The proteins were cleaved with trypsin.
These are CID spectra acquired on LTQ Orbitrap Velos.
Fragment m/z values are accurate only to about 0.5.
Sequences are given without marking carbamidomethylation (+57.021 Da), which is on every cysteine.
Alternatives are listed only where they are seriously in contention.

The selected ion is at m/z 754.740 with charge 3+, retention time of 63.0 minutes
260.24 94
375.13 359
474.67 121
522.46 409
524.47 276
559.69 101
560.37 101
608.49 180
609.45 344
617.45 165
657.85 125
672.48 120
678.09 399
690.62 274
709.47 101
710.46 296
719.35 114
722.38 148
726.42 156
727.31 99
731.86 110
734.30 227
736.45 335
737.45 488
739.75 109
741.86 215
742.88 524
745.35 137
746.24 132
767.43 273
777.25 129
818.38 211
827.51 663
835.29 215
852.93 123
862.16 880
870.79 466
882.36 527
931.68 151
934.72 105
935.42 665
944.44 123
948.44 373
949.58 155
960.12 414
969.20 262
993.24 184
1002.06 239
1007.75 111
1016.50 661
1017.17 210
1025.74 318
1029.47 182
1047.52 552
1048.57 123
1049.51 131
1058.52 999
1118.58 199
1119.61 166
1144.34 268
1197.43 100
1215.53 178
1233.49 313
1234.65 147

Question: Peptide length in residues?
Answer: Residues: 22.

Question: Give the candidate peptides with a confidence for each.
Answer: VLIGGPGQIIVADFDGTSFDLK
Conf.: almost certain, 99%

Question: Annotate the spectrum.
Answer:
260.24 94 y_2
375.13 359 y_3
474.67 121 unknown
522.46 409 y_4
524.47 276 b_11^2
559.69 101 b_12^2
560.37 101 unknown
608.49 180 y_11^2 or b_13-H2O^2
609.45 344 y_5
617.45 165 b_13^2
657.85 125 y_12^2
672.48 120 unknown
678.09 399 unknown
690.62 274 unknown
709.47 101 unknown
710.46 296 y_6
719.35 114 unknown
722.38 148 b_8
726.42 156 unknown
727.31 99 unknown
731.86 110 unknown
734.30 227 unknown
736.45 335 unknown
737.45 488 unknown
739.75 109 unknown
741.86 215 unknown
742.88 524 unknown
745.35 137 unknown
746.24 132 unknown
767.43 273 y_7
777.25 129 b_16^2
818.38 211 b_9-NH3 or b_17-H2O^2
827.51 663 b_17^2
835.29 215 b_9 or y_15^2
852.93 123 unknown
862.16 880 b_18-H2O^2
870.79 466 b_18^2
882.36 527 y_8
931.68 151 unknown
934.72 105 unknown
935.42 665 b_19-H2O^2
944.44 123 b_19^2
948.44 373 b_10
949.58 155 b_10 M+1
960.12 414 unknown
969.20 262 y_19^2
993.24 184 unknown
1002.06 239 b_20^2
1007.75 111 unknown
1016.50 661 unknown
1017.17 210 unknown
1025.74 318 y_20^2
1029.47 182 y_9
1047.52 552 b_11
1048.57 123 b_11 M+1
1049.51 131 b_21-H2O^2
1058.52 999 b_21^2
1118.58 199 b_12
1119.61 166 b_12 M+1
1144.34 268 y_10
1197.43 100 unknown
1215.53 178 y_11
1233.49 313 b_13
1234.65 147 b_13 M+1

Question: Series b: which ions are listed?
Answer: b8, b10, b11, b12, b13, b16, b17, b18, b19, b20 and b21.